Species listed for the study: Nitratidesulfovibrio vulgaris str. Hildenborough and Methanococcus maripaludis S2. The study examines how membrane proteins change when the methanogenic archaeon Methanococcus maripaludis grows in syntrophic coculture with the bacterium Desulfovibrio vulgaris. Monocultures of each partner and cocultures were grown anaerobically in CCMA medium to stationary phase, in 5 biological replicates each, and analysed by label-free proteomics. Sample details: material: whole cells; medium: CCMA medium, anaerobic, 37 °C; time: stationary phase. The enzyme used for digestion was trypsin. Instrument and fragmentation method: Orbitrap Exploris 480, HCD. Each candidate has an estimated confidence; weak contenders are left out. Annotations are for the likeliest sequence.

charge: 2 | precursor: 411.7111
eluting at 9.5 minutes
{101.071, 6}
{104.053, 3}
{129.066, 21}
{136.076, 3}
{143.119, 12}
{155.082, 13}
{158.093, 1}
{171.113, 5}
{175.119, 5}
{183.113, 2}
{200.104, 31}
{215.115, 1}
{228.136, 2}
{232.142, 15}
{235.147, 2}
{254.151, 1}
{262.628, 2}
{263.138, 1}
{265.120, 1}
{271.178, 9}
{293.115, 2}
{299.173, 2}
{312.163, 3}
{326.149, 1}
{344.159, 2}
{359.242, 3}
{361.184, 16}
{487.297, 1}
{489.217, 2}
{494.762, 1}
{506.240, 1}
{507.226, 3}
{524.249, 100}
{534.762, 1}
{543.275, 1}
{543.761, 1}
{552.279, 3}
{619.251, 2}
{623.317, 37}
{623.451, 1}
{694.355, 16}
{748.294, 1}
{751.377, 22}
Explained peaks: 101.071: a2, 129.066: b2, 136.076: imm. Y, 143.119: AV-CO internal, 158.093: y1-NH3, 171.113: AV internal, 175.119: y1, 200.104: b3, 215.115: y2-NH3, 228.136: GAV internal, 232.142: y2, 235.147: VY-CO internal, 262.628: y4^2+, 263.138: VY internal, 265.120: YE-CO internal, 271.178: a4, 293.115: YE internal, 299.173: b4, 312.163: y5^2+, 344.159: y3-NH3, 361.184: y3, 506.240: y4-H2O, 507.226: y4-NH3, 524.249: y4, 623.317: y5, 694.355: y6, 751.377: y7
Possible sequences: {"AGAVYEGR": 0.99}
Modified residues: none; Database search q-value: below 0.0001; Observed mass: 821.408 Da
Probable second peptide in the scan: MDRSEEQAIR, charge 3, m/z 412.20; its peaks: 359.242: y3, 487.297: y4, 619.251: b5, 748.294: b6